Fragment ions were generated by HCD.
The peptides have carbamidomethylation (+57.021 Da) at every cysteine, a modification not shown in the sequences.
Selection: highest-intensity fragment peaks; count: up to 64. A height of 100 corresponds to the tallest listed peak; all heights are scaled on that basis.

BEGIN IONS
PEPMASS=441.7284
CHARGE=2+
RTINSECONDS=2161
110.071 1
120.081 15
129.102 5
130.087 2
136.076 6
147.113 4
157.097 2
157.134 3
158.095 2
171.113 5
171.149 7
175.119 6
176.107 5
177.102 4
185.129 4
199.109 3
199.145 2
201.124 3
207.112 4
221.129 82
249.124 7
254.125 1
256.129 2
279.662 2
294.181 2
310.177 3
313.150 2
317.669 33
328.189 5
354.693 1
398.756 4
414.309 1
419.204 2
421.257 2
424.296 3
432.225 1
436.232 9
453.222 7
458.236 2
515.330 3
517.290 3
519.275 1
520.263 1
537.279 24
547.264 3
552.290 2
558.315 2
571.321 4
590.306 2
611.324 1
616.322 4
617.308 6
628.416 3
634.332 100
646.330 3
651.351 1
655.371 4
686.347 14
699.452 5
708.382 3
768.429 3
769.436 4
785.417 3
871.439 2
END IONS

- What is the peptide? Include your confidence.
  TFPTNFR - 95%

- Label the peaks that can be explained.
  120.081 = immonium F | 158.095 = y1-NH3 | 171.113 = int. PT-CO | 175.119 = y1 | 199.109 = int. PT | 221.129 = a2 | 249.124 = b2 | 313.150 = int. PTN | 317.669 = y5^2 | 419.204 = y3-NH3 | 436.232 = y3 | 537.279 = y4 | 616.322 = y5-H2O | 617.308 = y5-NH3 | 634.332 = y5

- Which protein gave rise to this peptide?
  Plasma serine protease inhibitor (SERPINA5, P05154), residues 157 to 163.

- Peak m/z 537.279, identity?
  The identity of the m/z 537.279 peak is y4: the last 4 residues (TNFR), charge 1+.